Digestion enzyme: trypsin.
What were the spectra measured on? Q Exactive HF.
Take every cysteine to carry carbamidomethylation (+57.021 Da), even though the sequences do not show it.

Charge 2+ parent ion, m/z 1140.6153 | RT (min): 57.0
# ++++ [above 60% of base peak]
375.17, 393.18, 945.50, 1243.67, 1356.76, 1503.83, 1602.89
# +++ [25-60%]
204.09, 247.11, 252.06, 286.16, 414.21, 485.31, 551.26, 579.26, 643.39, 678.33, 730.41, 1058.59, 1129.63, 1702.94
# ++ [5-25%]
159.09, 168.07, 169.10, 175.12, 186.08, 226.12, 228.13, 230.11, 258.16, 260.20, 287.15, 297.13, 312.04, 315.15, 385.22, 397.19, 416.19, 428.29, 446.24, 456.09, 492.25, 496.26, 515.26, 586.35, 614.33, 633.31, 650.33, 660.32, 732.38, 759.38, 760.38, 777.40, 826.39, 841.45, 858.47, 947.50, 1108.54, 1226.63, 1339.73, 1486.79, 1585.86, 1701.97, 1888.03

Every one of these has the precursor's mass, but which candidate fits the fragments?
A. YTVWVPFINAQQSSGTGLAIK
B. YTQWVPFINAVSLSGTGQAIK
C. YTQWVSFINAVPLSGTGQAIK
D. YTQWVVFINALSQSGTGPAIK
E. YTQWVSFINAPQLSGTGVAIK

Best fit: D
Matched b and y ions by option: 1 for A, 7 for B, 7 for C, 20 for D and 7 for E.

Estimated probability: 0.99
Assigned peaks:
- y2, 260.20
- y4, 428.29
- y5, 485.31
- y6, 586.35
- y7, 643.39
- y8, 730.41
- y9, 858.47
- y10, 945.50
- y11, 1058.59
- y12, 1129.63
- y13, 1243.67
- y14, 1356.76
- y15, 1503.83
- y16, 1602.89
- y17, 1701.97
- y18, 1888.03
- b3, 393.18
- b4, 579.26
- b5, 678.33
- b6, 777.40
- y9-NH3, 841.45
- y13-NH3, 1226.63
- y14-NH3, 1339.73
- y15-NH3, 1486.79
- y16-NH3, 1585.86
- b2-H2O, 247.11
- b3-H2O, 375.17
- b5-H2O, 660.32
- b6-H2O, 759.38
- b6-NH3, 760.38
- a4, 551.26
- a5, 650.33
- int PA, 169.10
- int GPA, 226.12
- int IN, 228.13
- int TQ, 230.11
- int WV-CO, 258.16
- int WV, 286.16
- int QW-CO, 287.15
- int QW, 315.15
- int WVV, 385.22
- int QWV, 414.21
- int TQW, 416.19
- int FINA, 446.24
- int TQWV, 515.26
- imm(W), 159.09